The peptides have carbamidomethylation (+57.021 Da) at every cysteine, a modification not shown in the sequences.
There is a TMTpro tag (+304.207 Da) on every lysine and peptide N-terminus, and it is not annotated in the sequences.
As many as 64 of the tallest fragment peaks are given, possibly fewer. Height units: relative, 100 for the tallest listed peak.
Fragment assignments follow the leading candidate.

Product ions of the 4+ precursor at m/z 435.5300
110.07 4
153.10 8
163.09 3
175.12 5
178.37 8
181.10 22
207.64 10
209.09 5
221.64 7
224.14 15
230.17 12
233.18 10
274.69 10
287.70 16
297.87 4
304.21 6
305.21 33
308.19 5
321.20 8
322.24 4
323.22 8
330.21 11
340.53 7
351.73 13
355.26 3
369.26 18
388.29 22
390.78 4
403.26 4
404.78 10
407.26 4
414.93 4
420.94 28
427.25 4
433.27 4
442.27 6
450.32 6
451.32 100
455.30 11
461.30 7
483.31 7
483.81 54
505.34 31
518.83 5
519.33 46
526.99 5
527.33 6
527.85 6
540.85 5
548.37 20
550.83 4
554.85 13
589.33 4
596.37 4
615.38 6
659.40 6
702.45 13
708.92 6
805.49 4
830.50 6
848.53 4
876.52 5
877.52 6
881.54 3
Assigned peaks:
153.10 internal T(-18.01)P-28
163.09 internal T(-18.01)P-18
181.10 internal T(-18.01)P
274.69 y2(2+)
305.21 cleaved tag
351.73 y4(2+)
369.26 b1(2+)
404.78 b2(2+)
451.32 y1
455.30 b3(2+)
483.81 b4(2+)
519.33 b5(2+)
548.37 y2
554.85 b6(2+)
596.37 b7(2+)
702.45 y4
830.50 y6
Proposed sequence: KATGAAT(-18.01)PK
Confidence: good
Chemical formula: C60[13C]21H138N14[15N]6O20 | Precursor mass error: -0.8 ppm | Explained intensity: 52% | Backbone bonds with an ion: 8 of 8 | Order not shown by the fragments: none

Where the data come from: The sample analysed here came from Mus musculus. Recorded for this sample: material: pancreas tissue; extract: phosphopeptide enrichment (Fe-NTA). enzyme=trypsin. Acquisition: HCD on Orbitrap Fusion Lumos.